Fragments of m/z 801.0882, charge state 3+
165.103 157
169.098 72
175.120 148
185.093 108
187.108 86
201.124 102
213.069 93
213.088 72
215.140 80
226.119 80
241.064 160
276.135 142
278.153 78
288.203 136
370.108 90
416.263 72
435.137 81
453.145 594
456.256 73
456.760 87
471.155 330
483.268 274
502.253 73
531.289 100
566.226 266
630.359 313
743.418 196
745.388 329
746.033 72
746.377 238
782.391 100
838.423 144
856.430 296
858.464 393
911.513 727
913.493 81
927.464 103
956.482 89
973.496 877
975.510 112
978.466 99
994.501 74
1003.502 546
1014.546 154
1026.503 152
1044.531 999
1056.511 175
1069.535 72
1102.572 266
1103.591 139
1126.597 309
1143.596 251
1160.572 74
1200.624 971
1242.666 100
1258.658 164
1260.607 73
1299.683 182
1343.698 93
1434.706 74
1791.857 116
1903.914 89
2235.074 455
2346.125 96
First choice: LQHAGYSVFVVGVADIDVNELR
Match probability: 99%
Competing matches: -
Modifications: none; Theoretical neutral mass: 2400.2438 Da; Precursor error: -0.4 ppm; Backbone bonds with an ion: 13 of 21; Source protein: Collagen alpha-1(XII) chain (col12a1a, A0AB32TBL0); Position in protein: 2449-2470; Neutral mass: 2400.243 Da; Order taken from the database: L1-V8, N19-E20
Assigned peaks:
- 169.098: SV-H2O internal
- 175.120: y1
- 187.108: SV internal
- 288.203: y2
- 502.253: b9^2
- 531.289: y4
- 630.359: y5
- 745.388: y6
- 838.423: b8-H2O
- 856.430: b8
- 858.464: y7
- 927.464: b18-NH3^2
- 973.496: y8
- 975.510: a9
- 1003.502: b9
- 1044.531: y9
- 1102.572: b10
- 1143.596: y10
- 1200.624: y11
- 1258.658: b12
- 1299.683: y12

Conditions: Sample origin: Danio rerio. Recorded for this sample: material: regenerating mandible tissue. Cleavage enzyme: trypsin. Source instrument: Q Exactive HF. Fragment peaks have been charge-reduced to 1+ wherever their charge could be determined.